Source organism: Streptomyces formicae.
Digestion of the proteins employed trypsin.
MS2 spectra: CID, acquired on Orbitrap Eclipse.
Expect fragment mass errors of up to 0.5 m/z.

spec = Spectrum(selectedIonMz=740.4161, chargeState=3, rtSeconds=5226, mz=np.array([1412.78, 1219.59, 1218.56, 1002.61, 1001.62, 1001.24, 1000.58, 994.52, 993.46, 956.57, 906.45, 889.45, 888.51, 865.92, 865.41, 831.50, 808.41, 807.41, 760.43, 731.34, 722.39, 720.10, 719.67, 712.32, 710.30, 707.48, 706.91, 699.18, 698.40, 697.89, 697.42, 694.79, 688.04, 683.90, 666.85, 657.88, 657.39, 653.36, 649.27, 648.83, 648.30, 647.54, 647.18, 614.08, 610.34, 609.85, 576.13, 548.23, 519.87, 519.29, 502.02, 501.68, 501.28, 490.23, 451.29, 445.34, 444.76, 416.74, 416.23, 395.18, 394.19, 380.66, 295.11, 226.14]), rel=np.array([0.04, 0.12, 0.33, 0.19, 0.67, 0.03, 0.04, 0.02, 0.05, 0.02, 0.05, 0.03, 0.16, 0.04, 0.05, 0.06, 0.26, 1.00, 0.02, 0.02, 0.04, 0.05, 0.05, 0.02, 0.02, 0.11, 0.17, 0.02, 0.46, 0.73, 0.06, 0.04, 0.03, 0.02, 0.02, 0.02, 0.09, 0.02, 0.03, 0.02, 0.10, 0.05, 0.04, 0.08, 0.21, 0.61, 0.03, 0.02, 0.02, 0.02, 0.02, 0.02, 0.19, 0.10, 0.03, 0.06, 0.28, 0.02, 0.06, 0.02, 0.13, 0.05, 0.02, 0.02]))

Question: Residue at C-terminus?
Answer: Arginine, written R.

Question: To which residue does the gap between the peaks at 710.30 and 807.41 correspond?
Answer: Observed 97.11, residue mass 97.05, matched to proline (P).

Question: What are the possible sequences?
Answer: [TMTpro]-TAGILAGLPQSVPGYSIDR
Match probability: 99%

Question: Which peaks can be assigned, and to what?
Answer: y4 = 490.23, y6 +GY = 710.30, y7 +P = 807.41, y8 +V = 906.45, y9 +S = 993.46, y11 +PQ = 1218.56, y11(2+) = 609.85, y13(2+) +GL = 694.79, b5 = 760.43, b6 +A = 831.50, b7 +G = 888.51, b8 +L = 1001.62, b8(2+) = 501.28, b10(2+) +PQ = 614.08, b12 +SV = 1412.78, b12(2+) = 706.91, b15(2+) +PGY = 865.41, b11-18(2+) = 648.30, b12-18(2+) = 697.89, b7(2+) or y8-18(2+) = 444.76, b11(2+) or y12-18(2+) = 657.39, y7 13C = 808.41, y9 13C = 994.52, b8 13C = 1002.61, y11 13C = 1219.59

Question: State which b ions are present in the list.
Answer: b5, b6, b7, b8, b10, b12 and b15.